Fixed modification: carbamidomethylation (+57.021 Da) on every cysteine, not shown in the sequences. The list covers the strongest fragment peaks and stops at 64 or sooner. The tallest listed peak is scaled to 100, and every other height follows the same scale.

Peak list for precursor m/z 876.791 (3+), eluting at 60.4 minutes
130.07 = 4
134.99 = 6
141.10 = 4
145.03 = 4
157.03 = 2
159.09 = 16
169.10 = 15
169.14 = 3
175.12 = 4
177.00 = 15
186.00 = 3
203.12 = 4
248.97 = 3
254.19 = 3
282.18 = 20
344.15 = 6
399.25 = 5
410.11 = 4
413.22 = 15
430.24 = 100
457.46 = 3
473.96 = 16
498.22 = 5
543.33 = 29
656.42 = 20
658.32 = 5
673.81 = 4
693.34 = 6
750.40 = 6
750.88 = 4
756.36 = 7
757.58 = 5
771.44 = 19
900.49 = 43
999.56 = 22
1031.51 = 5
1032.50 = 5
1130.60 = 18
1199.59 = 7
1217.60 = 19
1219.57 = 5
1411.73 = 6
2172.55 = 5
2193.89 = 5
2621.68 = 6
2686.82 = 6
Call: LYGSPGDIDLWPALMVEDLIPGTR (90%)
Formula: C120H186N28O36S
Matched intensity: 71%
From protein: Probable oxidoreductase PXDNL (PXDNL, A1KZ92)
Order not shown by the fragments: L1-L10, P12-L14, P21-T23
Fragment matches: 141.10 -> internal-PA-CO, 159.09 -> immonium W, 169.10 -> internal-PA, 175.12 -> y1, 282.18 -> internal-PAL, 344.15 -> internal-DID, 413.22 -> y4-NH3, 430.24 -> y4, 498.22 -> internal-PGDID, 543.33 -> y5, 656.42 -> y6, 771.44 -> y7, 900.49 -> y8, 999.56 -> y9, 1031.51 -> b10, 1130.60 -> y10, 1199.59 -> b11-H2O, 1217.60 -> b11

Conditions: Taxon: Homo sapiens. The proteins underwent trypsin digestion. The technique used to fragment the peptides was HCD.